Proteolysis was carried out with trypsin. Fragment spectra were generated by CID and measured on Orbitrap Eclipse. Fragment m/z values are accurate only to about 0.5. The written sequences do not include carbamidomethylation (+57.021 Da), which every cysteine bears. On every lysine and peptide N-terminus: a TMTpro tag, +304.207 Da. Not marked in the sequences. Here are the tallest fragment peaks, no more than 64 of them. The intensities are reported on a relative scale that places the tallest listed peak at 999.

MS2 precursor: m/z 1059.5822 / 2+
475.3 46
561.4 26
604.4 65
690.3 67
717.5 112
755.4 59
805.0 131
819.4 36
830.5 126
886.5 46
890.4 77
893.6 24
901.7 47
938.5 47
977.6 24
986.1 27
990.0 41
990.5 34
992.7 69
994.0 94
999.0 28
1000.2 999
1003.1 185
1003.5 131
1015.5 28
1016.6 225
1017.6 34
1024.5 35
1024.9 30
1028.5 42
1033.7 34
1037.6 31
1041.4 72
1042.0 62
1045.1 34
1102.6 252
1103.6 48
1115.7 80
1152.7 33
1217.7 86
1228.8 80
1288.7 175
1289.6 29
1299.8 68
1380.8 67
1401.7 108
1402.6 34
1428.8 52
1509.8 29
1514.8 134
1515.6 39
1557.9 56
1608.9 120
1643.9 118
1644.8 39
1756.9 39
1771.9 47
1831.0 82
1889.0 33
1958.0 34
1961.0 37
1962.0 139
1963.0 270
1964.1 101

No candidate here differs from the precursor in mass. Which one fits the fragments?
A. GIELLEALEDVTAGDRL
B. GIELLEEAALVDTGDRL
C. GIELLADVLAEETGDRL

Option: C; peptide: GIELLADVLAEETGDRL. Ion matches (b and y): 11 for A, 13 for B and 25 for C.

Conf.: 0.99
Annotated peaks:
  475.3 b2+
  561.4 y5+
  604.4 b3+
  690.3 y6+
  717.5 b4+
  819.4 y7+
  830.5 b5+
  890.4 y8+
  901.7 b6+
  994.0 b16++
  1003.5 y9+
  1016.6 b7+
  1017.6 b7+ 13C
  1102.6 y10+
  1103.6 y10+ 13C
  1115.7 b8+
  1217.7 y11+
  1228.8 b9+
  1288.7 y12+
  1289.6 y12+ 13C
  1299.8 b10+
  1401.7 y13+
  1402.6 y13+ 13C
  1428.8 b11+
  1514.8 y14+
  1515.6 y14+ 13C
  1557.9 b12+
  1643.9 y15+
  1644.8 y15+ 13C
  1756.9 y16+
  1831.0 b15+